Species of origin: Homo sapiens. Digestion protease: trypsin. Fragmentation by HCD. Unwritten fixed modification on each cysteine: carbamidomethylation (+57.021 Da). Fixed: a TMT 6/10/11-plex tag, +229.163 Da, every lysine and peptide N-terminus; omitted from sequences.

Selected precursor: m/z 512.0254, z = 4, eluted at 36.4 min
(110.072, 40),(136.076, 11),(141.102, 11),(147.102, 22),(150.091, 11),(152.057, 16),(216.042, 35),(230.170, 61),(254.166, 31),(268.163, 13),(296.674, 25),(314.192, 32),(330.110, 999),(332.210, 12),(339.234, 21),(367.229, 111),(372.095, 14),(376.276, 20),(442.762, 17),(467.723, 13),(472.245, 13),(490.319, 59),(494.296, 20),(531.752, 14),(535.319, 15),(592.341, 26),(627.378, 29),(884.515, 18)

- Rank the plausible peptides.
  HPAGVY[Phospho]QVSGLHNK
Estimated confidence: 99%

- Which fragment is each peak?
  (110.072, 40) [Imm-H],(136.076, 11) [Imm-Y],(141.102, 11) [?],(147.102, 22) [?],(150.091, 11) [?],(152.057, 16) [?],(216.042, 35) [Imm-Y(ph)],(230.170, 61) [tag ion],(254.166, 31) [?],(268.163, 13) [b_3(2+)],(296.674, 25) [b_4(2+)],(314.192, 32) [y_3(2+)],(330.110, 999) [?],(332.210, 12) [?],(339.234, 21) [a_1],(367.229, 111) [b_1],(372.095, 14) [?],(376.276, 20) [y_1],(442.762, 17) [y_6(2+)],(467.723, 13) [b_6(2+)],(472.245, 13) [?],(490.319, 59) [y_2],(494.296, 20) [?],(531.752, 14) [b_7(2+)],(535.319, 15) [b_3],(592.341, 26) [b_4],(627.378, 29) [y_3],(884.515, 18) [y_6]

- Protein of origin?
  Tensin-1 (TNS1, Q9HBL0), residues 1353 to 1366.

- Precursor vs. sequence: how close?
  Using the theoretical m/z of 512.0238, one obtains an error of +3.1 ppm.

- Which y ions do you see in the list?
  y1, y2, y3 and y6.